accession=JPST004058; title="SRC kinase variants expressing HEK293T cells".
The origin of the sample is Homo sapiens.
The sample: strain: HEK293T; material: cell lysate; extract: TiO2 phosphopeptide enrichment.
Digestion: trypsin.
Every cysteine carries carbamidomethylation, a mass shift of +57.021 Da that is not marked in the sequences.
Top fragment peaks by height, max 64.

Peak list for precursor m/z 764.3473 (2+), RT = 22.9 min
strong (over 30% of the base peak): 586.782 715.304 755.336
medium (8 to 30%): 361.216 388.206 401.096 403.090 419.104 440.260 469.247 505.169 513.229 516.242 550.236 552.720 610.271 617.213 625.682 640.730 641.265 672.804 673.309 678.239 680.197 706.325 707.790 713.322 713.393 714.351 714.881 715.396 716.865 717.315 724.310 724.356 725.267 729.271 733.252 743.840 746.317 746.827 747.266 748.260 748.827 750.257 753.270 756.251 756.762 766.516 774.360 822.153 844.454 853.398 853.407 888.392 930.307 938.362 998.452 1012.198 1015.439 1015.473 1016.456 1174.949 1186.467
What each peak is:
y3: 361.216
b3: 513.229
b4: 610.271
y11²⁺: 707.790
precursor-H2O²⁺: 755.336
y6: 774.360
b7: 853.398
y9-NH3: 998.452
y9: 1015.473
Sequence: LY[Phospho]RPGSVAY[Phospho]VSR (confidence 0.95)
PTMs: phosphorylation on Y2 and phosphorylation on Y9; Elemental formula: C62H100N18O23P2; Explained intensity: 21%; Bonds covered: 6 of 11; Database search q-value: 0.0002; Protein match: ATP-citrate synthase (ACLY, P53396); Organism: Homo sapiens; Neutral mass: 1526.680 Da; Residues whose order the peaks leave open: Y2-R3, G5-S6, A8-Y9, V10-R12